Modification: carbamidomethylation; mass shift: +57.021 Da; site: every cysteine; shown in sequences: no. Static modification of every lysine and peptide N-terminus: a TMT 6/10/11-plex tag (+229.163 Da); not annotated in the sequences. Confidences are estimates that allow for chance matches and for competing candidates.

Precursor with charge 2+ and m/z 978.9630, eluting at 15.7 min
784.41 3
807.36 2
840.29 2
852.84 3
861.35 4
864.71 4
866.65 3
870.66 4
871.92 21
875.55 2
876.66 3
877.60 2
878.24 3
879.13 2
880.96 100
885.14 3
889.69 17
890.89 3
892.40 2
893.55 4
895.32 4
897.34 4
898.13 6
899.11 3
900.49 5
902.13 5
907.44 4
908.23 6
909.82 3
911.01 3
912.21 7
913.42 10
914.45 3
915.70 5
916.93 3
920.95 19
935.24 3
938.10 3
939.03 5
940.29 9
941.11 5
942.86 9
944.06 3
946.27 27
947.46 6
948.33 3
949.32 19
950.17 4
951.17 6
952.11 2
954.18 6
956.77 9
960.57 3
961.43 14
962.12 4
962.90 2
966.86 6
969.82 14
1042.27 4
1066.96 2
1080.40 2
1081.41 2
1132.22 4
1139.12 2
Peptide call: M[Oxidation]SPARMS[Phospho]PARMSPGR, probability 0.15; M[Oxidation]SPARMSPARMS[Phospho]PGR, probability 0.15; MSPARMS[Phospho]PARM[Oxidation]SPGR, probability 0.10; M[Oxidation]S[Phospho]PARMSPARMSPGR, probability 0.10
The fragments leave the site open.
Observed mass: 1955.911 Da
Peak labels for the leading candidate: 940.29: y9-H3PO4, 969.82: p-H2O++, 941.11: y9-H3PO4 M+1

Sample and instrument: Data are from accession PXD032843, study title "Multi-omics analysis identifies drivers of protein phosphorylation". The sample comes from Mus musculus. Recorded for this sample: strain: Collaborative Cross strains (mixed in multiplex); material: liver; treatment: fasted 6 hours; extract: Fe-NTA phosphopeptide enrichment; multiplexed samples: male and female mice of 58 Collaborative Cross strains plus pooled reference. The proteins had been digested by trypsin. The peptide ions were fragmented by CID. Fragment m/z values are accurate only to about 0.5.